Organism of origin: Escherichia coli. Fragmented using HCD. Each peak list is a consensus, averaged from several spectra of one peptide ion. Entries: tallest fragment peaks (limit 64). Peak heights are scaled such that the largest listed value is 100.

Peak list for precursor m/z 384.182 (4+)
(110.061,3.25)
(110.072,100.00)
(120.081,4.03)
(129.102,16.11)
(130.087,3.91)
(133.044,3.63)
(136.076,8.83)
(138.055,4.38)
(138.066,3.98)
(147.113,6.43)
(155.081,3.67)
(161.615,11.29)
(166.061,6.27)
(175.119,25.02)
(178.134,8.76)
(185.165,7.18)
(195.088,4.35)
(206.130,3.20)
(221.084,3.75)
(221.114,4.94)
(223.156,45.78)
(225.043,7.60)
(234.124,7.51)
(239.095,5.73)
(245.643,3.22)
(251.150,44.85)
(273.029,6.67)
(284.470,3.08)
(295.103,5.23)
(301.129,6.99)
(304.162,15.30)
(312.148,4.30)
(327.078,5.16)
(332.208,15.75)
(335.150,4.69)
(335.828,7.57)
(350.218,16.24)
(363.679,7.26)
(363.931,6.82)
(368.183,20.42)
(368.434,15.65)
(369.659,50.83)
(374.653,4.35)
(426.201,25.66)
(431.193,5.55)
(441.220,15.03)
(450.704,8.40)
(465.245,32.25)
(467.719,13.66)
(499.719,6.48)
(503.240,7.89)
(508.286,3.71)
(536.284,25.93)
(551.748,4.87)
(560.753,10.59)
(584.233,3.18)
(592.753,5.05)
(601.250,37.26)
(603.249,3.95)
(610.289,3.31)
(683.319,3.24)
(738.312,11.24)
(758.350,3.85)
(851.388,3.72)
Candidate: HIVDAM[+15.9949]LHC[+57.0215]HER, almost certain
Modified residues: oxidation on M6 and carbamidomethylation on C9 | Chemical formula: C63H100N22O19S2 | Share of listed intensity explained: 72% | Order not fixed by the main ion series: H1-I2
Assignments: immonium H = 110.072, immonium C(cam) = 133.044, y1 = 175.119, y3^2 = 221.114, a2 = 223.156, b2 = 251.150, y6^3 = 284.470, y4^2 = 301.129, y2 = 304.162, b3-18 = 332.208, b3 = 350.218, p-64^4 = 368.183, p-64^4 13C = 368.434, y5^2 = 369.659, y6^2 = 426.201, y3 = 441.220, b4 = 465.245, y7-64^2 = 467.719, y7^2 = 499.719, a5 = 508.286, b5 = 536.284, y9-64^2 = 560.753, y9^2 = 592.753, y4 = 601.250, b6 = 683.319, y5 = 738.312, y6 = 851.388